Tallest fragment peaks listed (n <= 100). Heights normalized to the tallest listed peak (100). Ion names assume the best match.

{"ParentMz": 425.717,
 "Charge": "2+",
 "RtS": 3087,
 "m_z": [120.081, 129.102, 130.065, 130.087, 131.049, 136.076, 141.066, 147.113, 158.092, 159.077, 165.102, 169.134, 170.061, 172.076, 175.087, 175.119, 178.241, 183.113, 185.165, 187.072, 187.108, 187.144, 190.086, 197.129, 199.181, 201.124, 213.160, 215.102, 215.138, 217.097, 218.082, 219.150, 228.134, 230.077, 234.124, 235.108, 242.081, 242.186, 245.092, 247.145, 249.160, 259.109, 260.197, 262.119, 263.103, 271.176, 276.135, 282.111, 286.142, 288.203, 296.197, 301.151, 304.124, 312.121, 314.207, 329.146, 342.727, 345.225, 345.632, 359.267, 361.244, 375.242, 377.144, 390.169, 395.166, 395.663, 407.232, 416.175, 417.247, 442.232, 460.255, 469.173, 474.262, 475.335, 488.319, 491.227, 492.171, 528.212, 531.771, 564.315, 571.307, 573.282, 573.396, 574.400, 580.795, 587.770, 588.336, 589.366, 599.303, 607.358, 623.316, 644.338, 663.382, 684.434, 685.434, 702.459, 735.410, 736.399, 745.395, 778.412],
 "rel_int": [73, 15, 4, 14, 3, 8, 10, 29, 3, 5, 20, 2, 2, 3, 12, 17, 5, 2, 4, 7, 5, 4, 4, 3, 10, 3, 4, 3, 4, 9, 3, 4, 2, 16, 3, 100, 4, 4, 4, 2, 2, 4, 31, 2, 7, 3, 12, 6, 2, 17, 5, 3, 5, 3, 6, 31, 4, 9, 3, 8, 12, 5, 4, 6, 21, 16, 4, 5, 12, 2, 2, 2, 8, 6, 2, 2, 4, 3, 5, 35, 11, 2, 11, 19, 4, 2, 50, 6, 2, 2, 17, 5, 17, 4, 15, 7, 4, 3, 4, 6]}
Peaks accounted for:
m/z 147.113: y1+
m/z 260.197: y2+
m/z 359.267: y3+
m/z 588.336: y5+
m/z 735.410: y6+
m/z 263.103: b2+
m/z 377.144: b3+
m/z 492.171: b4+
m/z 129.102: y1-H2O+
m/z 130.087: y1-NH3+
m/z 242.186: y2-H2O+
m/z 571.307: y5-NH3+
m/z 245.092: b2-H2O+
m/z 235.108: a2+
m/z 329.146: internal NDV
m/z 442.232: internal NDVL
m/z 120.081: immonium F
Peptide: DFNDVLK (confidence 0.99)
Mods: none; Explained intensity: 42%; Backbone bonds with an ion: 6 of 6; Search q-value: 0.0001; Neutral mass: 849.419 Da; Residues whose order the peaks leave open: none

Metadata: Source organism: Moorella thermoacetica ATCC 39073. Experimental condition: strain: ATCC 39073. Cleaved with trypsin. Spectra were acquired by HCD fragmentation; the instrument was Orbitrap Fusion Lumos.